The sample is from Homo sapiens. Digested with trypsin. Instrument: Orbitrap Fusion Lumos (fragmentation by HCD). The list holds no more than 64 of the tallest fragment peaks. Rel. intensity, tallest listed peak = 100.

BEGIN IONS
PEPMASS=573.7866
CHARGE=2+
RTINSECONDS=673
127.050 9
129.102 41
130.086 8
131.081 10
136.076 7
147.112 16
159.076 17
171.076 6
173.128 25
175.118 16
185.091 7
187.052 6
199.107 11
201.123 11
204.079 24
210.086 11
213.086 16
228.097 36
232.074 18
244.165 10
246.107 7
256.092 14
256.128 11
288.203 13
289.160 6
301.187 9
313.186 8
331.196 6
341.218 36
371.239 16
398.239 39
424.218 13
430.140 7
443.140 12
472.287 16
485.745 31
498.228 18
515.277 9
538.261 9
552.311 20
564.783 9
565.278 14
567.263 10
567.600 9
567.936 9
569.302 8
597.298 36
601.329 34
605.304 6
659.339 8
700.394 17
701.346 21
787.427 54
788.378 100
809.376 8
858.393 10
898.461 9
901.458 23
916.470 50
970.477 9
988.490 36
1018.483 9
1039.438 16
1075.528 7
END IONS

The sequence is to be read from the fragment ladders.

The precursor m/z of 573.7866 at charge 2+ translates to a neutral mass of 1145.559 Da.

y ladder as read from the C-terminus, with water plus a proton (19.018) as the base:
y1 147.112: +128.094 = K
y2 244.165: +97.053 = P
y3 341.218: +97.053 = P
y5 515.277: +174.059 = tentatively S + S
y6 701.346: +186.069 = E(+57.02)
y7 788.378: +87.032 = S
y8 901.458: +113.080 = L/I
y9 988.490: +87.032 = S
y10 1075.528: +87.038 = S
Difference between MH+ and the last y ion: 71.04 = A

b series, N-terminal residue first, counted from a proton (1.007):
b2 159.076: +158.069 = a gap consistent with A + S, or G + T
b3 246.107: +87.031 = S

Partial sequence: ASSLSE[+57.0215]<174.059>PPK. Read L as L or I.

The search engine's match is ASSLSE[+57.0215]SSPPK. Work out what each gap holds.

SS weighs 174.064, for the gap of 174.059.
Whole peptide: calculated 1145.556 Da, measured 1145.559.

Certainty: high, 90%
Interpreted peaks: 147.112 (y1); 244.165 (y2); 341.218 (y3); 515.277 (y5); 701.346 (y6); 788.378 (y7); 901.458 (y8); 988.490 (y9); 1075.528 (y10); 538.261 (y10^2); 159.076 (b2); 246.107 (b3); 129.102 (y1-18); 130.086 (y1-17); 970.477 (y9-18); 485.745 (y9-18^2); 228.097 (b3-18); 131.081 (a2); 564.783 (parent-18^2); 565.278 (parent-17^2)